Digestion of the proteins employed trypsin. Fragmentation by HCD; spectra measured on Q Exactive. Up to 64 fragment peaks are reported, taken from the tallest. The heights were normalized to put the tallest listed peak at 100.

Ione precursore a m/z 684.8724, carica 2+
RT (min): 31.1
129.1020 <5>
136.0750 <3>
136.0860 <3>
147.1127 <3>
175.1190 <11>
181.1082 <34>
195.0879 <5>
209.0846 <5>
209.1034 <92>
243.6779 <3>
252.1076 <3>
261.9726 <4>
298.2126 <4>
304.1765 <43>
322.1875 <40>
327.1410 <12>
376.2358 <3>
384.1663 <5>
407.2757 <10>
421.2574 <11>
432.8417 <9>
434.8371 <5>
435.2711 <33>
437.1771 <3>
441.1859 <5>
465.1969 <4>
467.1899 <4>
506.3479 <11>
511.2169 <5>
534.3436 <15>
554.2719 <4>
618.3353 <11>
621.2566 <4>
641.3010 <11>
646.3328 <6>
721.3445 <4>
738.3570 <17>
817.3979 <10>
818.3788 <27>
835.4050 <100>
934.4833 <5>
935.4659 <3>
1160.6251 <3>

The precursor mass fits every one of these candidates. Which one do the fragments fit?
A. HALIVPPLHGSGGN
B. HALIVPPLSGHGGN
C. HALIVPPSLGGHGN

Choice C (HALIVPPSLGGHGN).

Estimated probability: 0.99
Peak identities: {"a2": 181.11, "internal GH": 195.09, "b2": 209.10, "internal GGH": 252.11, "internal ALI": 298.21, "b3-H2O": 304.18, "b3": 322.19, "y3": 327.14, "y4": 384.17, "a4": 407.28, "b4": 435.27, "y5": 441.19, "a5": 506.35, "b5": 534.34, "y6": 554.27, "y7": 641.30, "y8": 738.36, "y9-H2O": 817.40, "y9-NH3": 818.38, "y9": 835.41, "y10": 934.48, "y12": 1160.63}